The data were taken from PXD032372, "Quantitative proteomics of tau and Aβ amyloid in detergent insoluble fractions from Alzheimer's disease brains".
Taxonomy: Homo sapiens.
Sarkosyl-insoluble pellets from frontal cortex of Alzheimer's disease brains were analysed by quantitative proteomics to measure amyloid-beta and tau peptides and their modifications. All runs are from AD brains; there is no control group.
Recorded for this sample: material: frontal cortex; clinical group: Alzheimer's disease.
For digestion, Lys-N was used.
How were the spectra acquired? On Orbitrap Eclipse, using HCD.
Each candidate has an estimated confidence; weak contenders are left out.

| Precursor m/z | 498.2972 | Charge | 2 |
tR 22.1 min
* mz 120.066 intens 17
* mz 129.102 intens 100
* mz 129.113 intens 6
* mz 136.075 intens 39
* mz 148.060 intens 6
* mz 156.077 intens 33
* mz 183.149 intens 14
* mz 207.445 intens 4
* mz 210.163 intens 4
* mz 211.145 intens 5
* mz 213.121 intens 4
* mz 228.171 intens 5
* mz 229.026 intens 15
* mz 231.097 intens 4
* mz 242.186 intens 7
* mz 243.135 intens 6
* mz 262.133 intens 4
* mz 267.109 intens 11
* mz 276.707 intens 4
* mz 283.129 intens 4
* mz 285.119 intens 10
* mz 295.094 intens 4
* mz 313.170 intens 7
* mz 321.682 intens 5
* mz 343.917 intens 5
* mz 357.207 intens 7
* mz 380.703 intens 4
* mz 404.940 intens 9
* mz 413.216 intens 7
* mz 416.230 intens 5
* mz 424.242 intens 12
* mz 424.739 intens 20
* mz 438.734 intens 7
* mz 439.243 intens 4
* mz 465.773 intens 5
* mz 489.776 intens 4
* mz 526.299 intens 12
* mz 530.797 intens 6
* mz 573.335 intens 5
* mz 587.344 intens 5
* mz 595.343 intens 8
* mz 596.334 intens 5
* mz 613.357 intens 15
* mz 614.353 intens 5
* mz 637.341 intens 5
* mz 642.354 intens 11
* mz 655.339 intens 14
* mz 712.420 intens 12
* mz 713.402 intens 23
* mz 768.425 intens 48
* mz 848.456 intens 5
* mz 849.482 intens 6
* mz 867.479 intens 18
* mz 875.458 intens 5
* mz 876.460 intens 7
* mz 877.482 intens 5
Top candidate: KVLELKEH
Certainty: high, 99%
Could also be: n/a
Mods: none
Elemental formula: C45H78N12O13
Theoretical neutral mass: 994.5811 Da
Order taken from the database: K1-V2
Fragment assignments:
- y1, 156.077
- b2-H2O, 210.163
- b2-NH3, 211.145
- b2, 228.171
- y2-H2O, 267.109
- y2, 285.119
- y3, 413.216
- y4, 526.299
- y5, 655.339
- y6, 768.425
- y7-H2O, 849.482